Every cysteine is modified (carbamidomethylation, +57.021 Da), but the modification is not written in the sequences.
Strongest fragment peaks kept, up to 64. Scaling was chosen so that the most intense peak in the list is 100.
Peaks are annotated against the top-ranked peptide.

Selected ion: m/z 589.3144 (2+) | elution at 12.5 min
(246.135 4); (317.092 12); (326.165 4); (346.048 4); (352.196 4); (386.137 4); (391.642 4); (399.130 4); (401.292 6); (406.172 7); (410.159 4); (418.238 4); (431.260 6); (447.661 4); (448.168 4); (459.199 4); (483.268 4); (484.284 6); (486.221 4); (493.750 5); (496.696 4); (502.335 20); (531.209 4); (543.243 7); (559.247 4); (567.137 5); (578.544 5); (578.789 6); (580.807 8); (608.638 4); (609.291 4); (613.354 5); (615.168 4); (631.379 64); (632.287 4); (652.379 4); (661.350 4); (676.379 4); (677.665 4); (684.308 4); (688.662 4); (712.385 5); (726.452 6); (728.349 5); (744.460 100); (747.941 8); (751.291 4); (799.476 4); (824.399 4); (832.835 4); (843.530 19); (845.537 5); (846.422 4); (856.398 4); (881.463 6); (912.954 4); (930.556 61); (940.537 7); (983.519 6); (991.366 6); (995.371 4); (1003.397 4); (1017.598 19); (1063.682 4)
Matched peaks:
744.460,y6
631.379,y5
930.556,y8
502.335,y4
843.530,y7
1017.598,y9
317.092,b3-H2O
580.807,precursor-NH3^2
726.452,y6-H2O
401.292,y3
Candidate sequences:
#1 CSSVLETIIR, 0.99
Modifications: only the fixed ones
Calculated monoisotopic mass: 1176.6173 Da
Error: -2.6 ppm
Intensity explained: 56%
Bonds covered: 7 of 9
Source protein: Tetratricopeptide repeat protein 21B (Ttc21b, Q0HA38)
Residues: 477-486
Organism: Mus musculus

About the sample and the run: The sample under study is from Mus musculus. Conditions of this sample: method: nanoLC-MS/MS, timsTOF Pro. Cleaved with trypsin.